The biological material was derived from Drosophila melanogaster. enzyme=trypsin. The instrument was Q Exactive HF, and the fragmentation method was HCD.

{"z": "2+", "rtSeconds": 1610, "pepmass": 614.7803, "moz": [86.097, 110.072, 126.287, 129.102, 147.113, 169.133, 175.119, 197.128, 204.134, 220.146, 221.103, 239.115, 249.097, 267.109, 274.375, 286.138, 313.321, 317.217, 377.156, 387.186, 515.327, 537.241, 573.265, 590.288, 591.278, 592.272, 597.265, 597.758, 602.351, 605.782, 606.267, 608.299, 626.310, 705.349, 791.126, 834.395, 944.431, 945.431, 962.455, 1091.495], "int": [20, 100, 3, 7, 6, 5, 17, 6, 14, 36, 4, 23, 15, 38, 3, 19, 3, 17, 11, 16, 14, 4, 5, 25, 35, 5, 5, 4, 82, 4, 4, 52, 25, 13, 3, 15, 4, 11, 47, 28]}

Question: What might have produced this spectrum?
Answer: HEQEYMHVR, high, 99%

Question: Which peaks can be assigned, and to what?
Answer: 110.072: imm H; 175.119: y1; 239.115: a2; 249.097: b2-H2O; 267.109: b2; 377.156: b3-H2O; 537.241: y8-H2O^2; 605.782: p-H2O^2; 606.267: p-NH3^2; 705.349: y5; 834.395: y6; 945.431: y7-NH3; 962.455: y7; 1091.495: y8

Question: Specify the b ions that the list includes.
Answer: b2.

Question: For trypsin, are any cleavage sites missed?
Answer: The peptide contains none.

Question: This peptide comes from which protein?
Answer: CHOp24, isoform A (CHOp24, Q9W4K0), residues 153 to 161.

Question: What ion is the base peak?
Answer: m/z 110.072, ion imm H, the immonium ion of histidine.